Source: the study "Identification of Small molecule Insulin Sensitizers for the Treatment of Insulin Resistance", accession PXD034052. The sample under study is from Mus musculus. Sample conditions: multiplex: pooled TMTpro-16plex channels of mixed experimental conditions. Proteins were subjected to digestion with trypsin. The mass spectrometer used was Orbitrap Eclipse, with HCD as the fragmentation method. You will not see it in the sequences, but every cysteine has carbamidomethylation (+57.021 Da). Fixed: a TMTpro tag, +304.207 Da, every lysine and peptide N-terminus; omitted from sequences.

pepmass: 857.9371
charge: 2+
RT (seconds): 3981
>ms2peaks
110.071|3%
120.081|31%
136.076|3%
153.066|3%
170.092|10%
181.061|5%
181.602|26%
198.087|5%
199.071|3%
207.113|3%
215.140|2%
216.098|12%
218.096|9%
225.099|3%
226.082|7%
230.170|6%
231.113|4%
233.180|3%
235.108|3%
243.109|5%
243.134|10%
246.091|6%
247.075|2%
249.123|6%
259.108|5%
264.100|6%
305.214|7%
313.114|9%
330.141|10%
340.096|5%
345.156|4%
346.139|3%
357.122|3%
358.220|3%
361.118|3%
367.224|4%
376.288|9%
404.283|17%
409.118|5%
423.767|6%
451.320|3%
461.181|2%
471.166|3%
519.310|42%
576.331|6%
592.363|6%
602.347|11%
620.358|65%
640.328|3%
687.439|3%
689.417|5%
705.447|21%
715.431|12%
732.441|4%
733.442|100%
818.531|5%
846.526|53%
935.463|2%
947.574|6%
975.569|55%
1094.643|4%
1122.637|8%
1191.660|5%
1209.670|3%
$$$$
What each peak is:
F immonium: 120.081
internal SQ-H2O: 198.087
internal FS-CO: 207.113
internal TI: 215.140
internal SQ: 216.098
internal FS: 235.108
internal QN: 243.109
internal LE: 243.134
y2-H2O: 246.091
y2-NH3: 247.075
y2: 264.100
whole tag: 305.214
internal SQN: 330.141
y3-NH3: 361.118
a1: 376.288
b1: 404.283
internal SQNM: 461.181
b2: 519.310
a3: 592.363
b3-H2O: 602.347
b3: 620.358
a4: 705.447
b4-H2O: 715.431
b4: 733.442
a5: 818.531
b5: 846.526
a6: 947.574
b6: 975.569
a7: 1094.643
b7: 1122.637
b8-H2O: 1191.660
b8: 1209.670
Peptide: VDTILEFSQNMN (prob. 99%)
Mods: only the fixed ones; Formula: C68[13C]7H120N16[15N]2O25S; Precursor error: +1.6 ppm; Intensity explained: 76%; Taxon: Mus musculus; Observed mass: 1713.860 Da; Peptide ends: one end was not made by the enzyme